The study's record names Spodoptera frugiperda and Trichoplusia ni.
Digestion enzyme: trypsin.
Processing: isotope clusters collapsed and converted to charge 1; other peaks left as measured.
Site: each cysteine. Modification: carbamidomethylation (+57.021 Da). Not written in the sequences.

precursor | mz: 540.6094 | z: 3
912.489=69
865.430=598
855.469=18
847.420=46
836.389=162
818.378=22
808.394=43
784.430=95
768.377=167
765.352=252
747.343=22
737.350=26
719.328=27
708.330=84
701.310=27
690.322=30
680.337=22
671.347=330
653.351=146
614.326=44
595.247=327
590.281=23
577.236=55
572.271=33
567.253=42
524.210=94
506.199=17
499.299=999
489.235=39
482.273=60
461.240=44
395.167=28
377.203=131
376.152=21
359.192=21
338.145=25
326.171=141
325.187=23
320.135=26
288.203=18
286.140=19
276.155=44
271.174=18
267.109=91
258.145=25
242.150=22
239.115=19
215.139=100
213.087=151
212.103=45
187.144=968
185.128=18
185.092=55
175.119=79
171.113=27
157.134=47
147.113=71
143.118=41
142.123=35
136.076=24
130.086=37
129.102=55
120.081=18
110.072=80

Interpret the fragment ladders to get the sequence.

With a charge of 3+, the precursor at m/z 540.6094 amounts to 1618.806 Da as a neutral molecule.

y series, C-terminal residue first, counted from water plus a proton (19.018):
y1 175.119: +156.101 = R
y2 288.203: +113.084 = L/I
y4 499.299: +211.096 = a gap (could be N + P, in either order)
y5 614.326: +115.027 = D
y6 671.347: +57.021 = G
y7 784.430: +113.083 = L/I
y8 855.469: +71.039 = A
y9 912.489: +57.020 = G
The gap from the last y ion to the whole peptide (MH+) is 707.32, which corresponds to residues left unassigned

Take a proton (1.007) as the start and read the b series from the N-terminus:
b2 267.109: +266.102 = a gap (could be E + H, in either order)
b3 338.145: +71.036 = A
b4 395.167: +57.022 = G
b5 524.210: +129.043 = E
b6 595.247: +71.037 = A
b7 708.330: +113.083 = L/I
b8 765.352: +57.022 = G
b9 836.389: +71.037 = A

That gives (266.102 Da)AGEALGALGD(211.096 Da)LR; these steps do not settle the rest. Read L as L or I.

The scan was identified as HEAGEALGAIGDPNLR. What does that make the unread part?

The gap of 266.102 is HE, calculated 266.102.
The gap of 211.096 is PN, calculated 211.096.
The peptide's calculated mass is 1618.806 Da.

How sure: 0.99
Ion assignments: y4 at 499.299, y6 at 671.347, b6 at 595.247, b8 at 765.352, b9 at 836.389, DP internal at 213.087, y7 at 784.430, b5 at 524.210, b2 at 267.109, b7 at 708.330, imm(H) at 110.072, y1 at 175.119, y9 at 912.489, y4-17 at 482.273, b6-18 at 577.236, DP-28 internal at 185.092, AL-28 internal at 157.134, PN internal at 212.103, y5 at 614.326, a9 at 808.394, a6 at 567.253, LG-28 internal at 143.118, b7-18 at 690.322, b4 at 395.167, LG internal at 171.113, b3-18 at 320.135, b3 at 338.145, PNL internal at 325.187, ALG internal at 242.150, b8-18 at 747.343, a7 at 680.337, b9-18 at 818.378, IGD internal at 286.140, a2 at 239.115, y2-17 at 271.174, AL internal at 185.128, y8 at 855.469, y2 at 288.203, b5-18 at 506.199